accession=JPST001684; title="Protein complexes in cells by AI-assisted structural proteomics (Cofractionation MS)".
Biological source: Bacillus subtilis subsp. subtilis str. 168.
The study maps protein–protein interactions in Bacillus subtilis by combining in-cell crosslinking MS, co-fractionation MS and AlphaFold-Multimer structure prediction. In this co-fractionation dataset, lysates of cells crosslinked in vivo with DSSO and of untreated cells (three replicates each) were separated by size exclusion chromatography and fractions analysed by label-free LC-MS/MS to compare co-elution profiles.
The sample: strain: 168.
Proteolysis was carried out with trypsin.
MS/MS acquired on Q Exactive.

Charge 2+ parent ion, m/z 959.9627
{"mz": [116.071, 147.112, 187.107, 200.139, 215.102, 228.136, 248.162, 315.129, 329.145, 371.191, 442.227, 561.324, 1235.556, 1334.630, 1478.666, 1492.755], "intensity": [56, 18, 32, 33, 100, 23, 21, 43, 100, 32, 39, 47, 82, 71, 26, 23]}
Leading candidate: AE(me)NLE(me)VSDEEVDAELTK
Conf.: 0.85
Other contenders: something else (prob. 0.15)
Elemental formula: C80H131N19O35 | Theoretical neutral mass: 1917.9055 Da | Share of listed intensity explained: 80% | Bond coverage: 8 of 16 | Species: Bacillus subtilis | Neutral mass: 1917.911 Da | Stretches of unproven order: A1-E2, S7-D12, A13-L15
Peak annotations:
147.11	y1
187.11	a2
200.14	int NL-CO
215.10	b2
228.14	int NL
248.16	y2
329.15	b3
371.19	int E(me)NL
442.23	b4
561.32	y5
1235.56	y11
1334.63	y12